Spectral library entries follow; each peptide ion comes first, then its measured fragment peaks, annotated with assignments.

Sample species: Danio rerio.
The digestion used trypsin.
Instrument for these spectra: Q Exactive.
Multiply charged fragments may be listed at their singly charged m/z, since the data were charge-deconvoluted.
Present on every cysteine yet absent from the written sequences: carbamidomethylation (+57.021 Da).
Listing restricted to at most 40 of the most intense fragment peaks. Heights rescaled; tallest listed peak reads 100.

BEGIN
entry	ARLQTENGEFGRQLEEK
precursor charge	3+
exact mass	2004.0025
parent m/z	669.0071
- 102.055;4 imm E
- 110.071;1
- 120.081;3 imm F
- 129.102;8 y1-H2O
- 130.086;5 y1-NH3
- 147.113;8 y1
- 211.119;2 b2-NH3
- 228.145;1 b2
- 234.146;3
- 240.134;2
- 258.145;7 y2-H2O
- 276.155;5 y2
- 328.096;1
- 359.026;3
- 419.106;1
- 469.290;1 b4
- 584.800;1
- 606.346;2
- 680.840;1
- 699.379;2 b6
- 800.917;1 b14++
- 842.437;1 y7-NH3
- 859.460;1 y7
- 999.480;3 b9
- 1006.533;5 y8
- 1190.558;1
- 1254.564;4
- 1319.563;2
- 1459.727;1
- 1487.739;3 b13
- 1572.824;4
- 1601.808;2
- 1701.864;8 a15
- 1711.842;1 b15-H2O
- 1729.859;28 b15
- 1830.909;8 a16
- 1858.908;17 b16
- 1876.911;5
- 1987.992;7
- 2005.008;100 p
END
Confidence: 0.99